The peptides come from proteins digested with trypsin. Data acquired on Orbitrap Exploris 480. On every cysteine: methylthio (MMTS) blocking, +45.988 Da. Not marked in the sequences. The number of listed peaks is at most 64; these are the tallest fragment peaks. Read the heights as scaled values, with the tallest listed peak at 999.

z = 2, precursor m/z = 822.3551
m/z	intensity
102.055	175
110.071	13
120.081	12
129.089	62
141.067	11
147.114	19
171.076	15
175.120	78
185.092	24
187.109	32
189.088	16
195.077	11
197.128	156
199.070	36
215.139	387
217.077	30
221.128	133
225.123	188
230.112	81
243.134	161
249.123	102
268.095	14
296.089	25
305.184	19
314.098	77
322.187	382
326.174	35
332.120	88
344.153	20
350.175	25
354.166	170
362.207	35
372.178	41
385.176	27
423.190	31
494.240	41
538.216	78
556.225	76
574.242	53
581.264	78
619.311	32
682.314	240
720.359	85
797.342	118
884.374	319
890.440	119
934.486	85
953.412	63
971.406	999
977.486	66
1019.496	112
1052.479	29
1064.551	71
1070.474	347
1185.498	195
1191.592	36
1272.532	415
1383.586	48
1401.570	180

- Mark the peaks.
  a1 at 102.055, immonium F at 120.081, internal-TS-H2O at 171.076, y1 at 175.120, internal-VS at 187.109, internal-TS at 189.088, a2 at 215.139, b2-H2O at 225.123, b2 at 243.134, y2 at 322.187, b3-H2O at 354.166, b3 at 372.178, y4 at 494.240, b5-H2O at 556.225, y5 at 581.264, y6 at 682.314, y7 at 797.342, y8 at 884.374, y9 at 971.406, y10 at 1070.474, y11 at 1185.498, y12 at 1272.532, y13 at 1401.570

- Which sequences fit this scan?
  ELESDVSSDTSGDFR
Posterior probability: 99%

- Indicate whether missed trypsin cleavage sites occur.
  Missed sites: 0.

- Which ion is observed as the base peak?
  m/z 971.406: y9, the last 9 residues (SSDTSGDFR), charge 1+.

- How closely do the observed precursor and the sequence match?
  Taking 822.3552 as the calculated m/z, the error equals -0.1 ppm.